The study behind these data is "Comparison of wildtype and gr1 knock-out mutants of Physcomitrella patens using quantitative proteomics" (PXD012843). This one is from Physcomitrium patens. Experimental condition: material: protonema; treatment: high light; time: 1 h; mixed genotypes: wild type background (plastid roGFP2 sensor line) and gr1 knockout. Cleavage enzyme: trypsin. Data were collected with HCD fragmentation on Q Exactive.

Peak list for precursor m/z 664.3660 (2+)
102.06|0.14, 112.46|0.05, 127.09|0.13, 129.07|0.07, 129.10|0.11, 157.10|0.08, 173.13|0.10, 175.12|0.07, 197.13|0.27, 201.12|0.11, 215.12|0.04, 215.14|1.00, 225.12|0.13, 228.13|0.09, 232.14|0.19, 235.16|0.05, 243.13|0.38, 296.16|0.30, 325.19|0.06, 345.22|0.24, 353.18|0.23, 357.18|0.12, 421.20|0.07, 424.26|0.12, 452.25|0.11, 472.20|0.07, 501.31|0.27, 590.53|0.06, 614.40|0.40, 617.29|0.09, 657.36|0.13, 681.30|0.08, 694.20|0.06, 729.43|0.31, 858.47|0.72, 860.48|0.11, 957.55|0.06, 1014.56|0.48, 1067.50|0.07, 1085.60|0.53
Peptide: EIAGVEDLGVLGR (confidence 99%)
Elemental formula: C57H98N16O20
Precursor mass error: +2.3 ppm
Backbone bonds with an ion: 10 of 12
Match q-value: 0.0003
Precursor neutral mass: 1326.717 Da
Annotation:
175.12: y1
232.14: y2
345.22: y3
501.31: y5
614.40: y6
729.43: y7
858.47: y8
957.55: y9
1014.56: y10
1085.60: y11
243.13: b2
225.12: b2-H2O
296.16: b3-H2O
353.18: b4-H2O
452.25: b5-H2O
102.06: a1
215.14: a2
129.07: internal-AG
129.10: internal-GV-CO
157.10: internal-GV
228.13: internal-AGV
357.18: internal-AGVE